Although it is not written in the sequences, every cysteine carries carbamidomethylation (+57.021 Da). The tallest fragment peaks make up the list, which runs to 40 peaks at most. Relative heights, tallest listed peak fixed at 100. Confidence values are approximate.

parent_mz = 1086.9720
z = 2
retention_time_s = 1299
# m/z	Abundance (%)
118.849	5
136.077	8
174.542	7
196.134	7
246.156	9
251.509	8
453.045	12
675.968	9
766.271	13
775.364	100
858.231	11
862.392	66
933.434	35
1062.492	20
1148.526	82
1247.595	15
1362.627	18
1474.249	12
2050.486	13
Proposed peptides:
#1 STYNDTEDVSQASPSESEAR, probability 90%
Precursor error: +9.4 ppm | Intensity explained: 74% | Protein match: Leukocyte-associated immunoglobulin-like receptor 1 (LAIR1, Q6GTX8) | Taxon: Homo sapiens | Stretches of unproven order: S1-E7, S10-Q11, P14-E18, A19-R20
Peak labels:
imm. Y: 136.077
y2: 246.156
y7: 775.364
y8: 862.392
y9: 933.434
y11: 1148.526
y12: 1247.595
y13: 1362.627

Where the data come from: Source species: Homo sapiens. The protease here was trypsin. Peptide fragmentation: HCD.